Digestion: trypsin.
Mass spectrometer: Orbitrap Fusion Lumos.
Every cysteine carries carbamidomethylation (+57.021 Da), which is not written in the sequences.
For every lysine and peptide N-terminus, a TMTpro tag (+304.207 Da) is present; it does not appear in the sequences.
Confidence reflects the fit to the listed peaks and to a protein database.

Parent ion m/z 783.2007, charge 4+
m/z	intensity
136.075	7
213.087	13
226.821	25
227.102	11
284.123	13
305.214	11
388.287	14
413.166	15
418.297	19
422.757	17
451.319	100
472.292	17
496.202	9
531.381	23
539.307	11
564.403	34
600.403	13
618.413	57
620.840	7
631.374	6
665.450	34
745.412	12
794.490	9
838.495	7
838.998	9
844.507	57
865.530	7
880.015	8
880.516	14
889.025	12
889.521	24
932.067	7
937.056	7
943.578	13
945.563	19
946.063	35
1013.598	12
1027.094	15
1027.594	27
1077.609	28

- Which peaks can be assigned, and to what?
  451.32 = y1 +K, 564.40 = y2 +I, 665.45 = y3 +T, 794.49 = y4 +E, 865.53 = y5 +A, 1077.61 = y7 +PD, 539.31 = y7^2, 620.84 = y8^2 +Y, 418.30 = b1 +L, 531.38 = b2 +L, 618.41 = b3 +S, 844.51 = b5 +PE, 943.58 = b6 +V, 838.50 = b10^2, 889.03 = b11^2 +T, 945.56 = b12^2 +L, 1027.09 = b13^2 +Y, 600.40 = b3-18, 880.02 = b11-18^2, 937.06 = b12-17^2, 213.09 = PD internal, 227.10 = PE internal, 284.12 = PDA internal, 413.17 = PDAE internal, 136.08 = immonium Y, 305.21 = tag ion, 839.00 = b10^2 isotope, 880.52 = b11-18^2 isotope, 889.52 = b11^2 isotope, 946.06 = b12^2 isotope, 1027.59 = b13^2 isotope

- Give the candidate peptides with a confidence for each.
  1) LLSPEVANDKTLYPDAETIK [0.99]

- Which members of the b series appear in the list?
  b1, b2, b3, b5, b6, b10, b11, b12 and b13.

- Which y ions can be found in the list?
  y1, y2, y3, y4, y5, y7 and y8.

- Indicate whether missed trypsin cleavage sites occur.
  1 missed, following K10.